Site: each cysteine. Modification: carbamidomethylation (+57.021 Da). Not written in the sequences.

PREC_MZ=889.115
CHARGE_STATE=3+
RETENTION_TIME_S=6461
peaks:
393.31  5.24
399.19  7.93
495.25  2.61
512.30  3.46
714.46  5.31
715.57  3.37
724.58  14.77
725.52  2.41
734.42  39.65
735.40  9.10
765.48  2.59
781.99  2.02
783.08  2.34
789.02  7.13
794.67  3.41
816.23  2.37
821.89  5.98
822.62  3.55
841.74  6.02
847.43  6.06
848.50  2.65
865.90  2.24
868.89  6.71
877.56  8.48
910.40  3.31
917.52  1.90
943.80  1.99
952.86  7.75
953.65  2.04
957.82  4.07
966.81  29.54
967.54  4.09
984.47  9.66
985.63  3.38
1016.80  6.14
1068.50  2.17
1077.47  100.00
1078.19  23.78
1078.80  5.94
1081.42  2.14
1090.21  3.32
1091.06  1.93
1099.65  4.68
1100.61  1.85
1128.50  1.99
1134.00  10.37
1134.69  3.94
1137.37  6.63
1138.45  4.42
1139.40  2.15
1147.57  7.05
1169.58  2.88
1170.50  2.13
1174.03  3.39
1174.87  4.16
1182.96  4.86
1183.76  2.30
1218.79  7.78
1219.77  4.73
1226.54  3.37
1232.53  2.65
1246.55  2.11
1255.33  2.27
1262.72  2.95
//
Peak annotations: y6 = 734.42, b17^2+ = 966.81, y12^2+ = 724.58, y8 = 984.47, y6 isotope = 735.40, b8 = 877.56, b11 = 1218.79, y17^2+ = 1016.80, y7 = 847.43, b15^2+ = 841.74, y3 = 393.31, b11 isotope = 1219.77, y9 = 1099.65, y8-NH3 = 967.54, y8 isotope = 985.63, y18^2+ = 1090.21, y10 = 1262.72, y7 isotope = 848.50, y13^2+ = 781.99, y9 isotope = 1100.61
Proposed peptide: TTVANFKDILDGKYDHIPEDAFR
Confidence: 99%
Chemical formula: C120H181N31O38; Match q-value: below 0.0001; Organism: Staphylococcus aureus

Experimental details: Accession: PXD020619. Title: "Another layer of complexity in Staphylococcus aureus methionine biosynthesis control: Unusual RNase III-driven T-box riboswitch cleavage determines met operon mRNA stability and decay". This one is from Staphylococcus aureus subsp. aureus str. Newman. Recorded for this sample: strain: Newman; material: cells; medium: chemically defined medium without methionine; treatment: methionine addition after methionine deprivation; dose: 10 mM methionine; time: 60 min after methionine addition; method: Orbitrap Elite, label-free. Digest: trypsin. Fragmentation was carried out by CID. Expect fragment mass errors of up to 0.5 m/z.